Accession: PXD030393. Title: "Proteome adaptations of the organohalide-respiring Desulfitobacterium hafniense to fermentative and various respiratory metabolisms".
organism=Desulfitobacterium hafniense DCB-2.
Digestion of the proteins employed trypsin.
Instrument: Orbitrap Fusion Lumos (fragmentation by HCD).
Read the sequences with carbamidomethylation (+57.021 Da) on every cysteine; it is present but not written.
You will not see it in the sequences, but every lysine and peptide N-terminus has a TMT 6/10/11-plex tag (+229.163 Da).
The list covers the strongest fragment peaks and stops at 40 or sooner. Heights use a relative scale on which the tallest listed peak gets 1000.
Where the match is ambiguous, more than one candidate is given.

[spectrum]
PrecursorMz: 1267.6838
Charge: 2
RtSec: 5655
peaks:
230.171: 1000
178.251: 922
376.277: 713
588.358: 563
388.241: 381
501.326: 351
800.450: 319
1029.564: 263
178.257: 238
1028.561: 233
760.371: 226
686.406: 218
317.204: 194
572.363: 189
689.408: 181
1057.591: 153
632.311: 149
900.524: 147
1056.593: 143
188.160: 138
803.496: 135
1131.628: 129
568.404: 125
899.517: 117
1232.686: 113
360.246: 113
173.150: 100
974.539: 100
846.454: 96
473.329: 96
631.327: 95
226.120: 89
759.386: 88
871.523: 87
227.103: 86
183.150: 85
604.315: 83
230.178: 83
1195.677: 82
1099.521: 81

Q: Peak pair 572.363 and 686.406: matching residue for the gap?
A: Taking the difference yields 114.043, in agreement with asparagine (N), residue mass 114.043.

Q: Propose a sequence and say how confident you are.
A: SALANNVEFQTGVGDITPDK (confidence 99%)

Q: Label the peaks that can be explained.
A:
* 230.171 = intact tag
* 317.204 = b1
* 360.246 = a2
* 376.277 = y1
* 388.241 = b2
* 473.329 = a3
* 501.326 = b3
* 572.363 = b4
* 588.358 = y3
* 686.406 = b5
* 689.408 = y4
* 800.450 = b6
* 871.523 = a7
* 899.517 = b7
* 974.539 = y7
* 1028.561 = b8
* 1029.564 = b8 isotope

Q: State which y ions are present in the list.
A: y1, y3, y4 and y7.

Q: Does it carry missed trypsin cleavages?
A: No, none.

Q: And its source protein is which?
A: Putative cell wall binding repeat 2-containing protein (Dhaf_4483, B8FWI6), residues 439 to 458.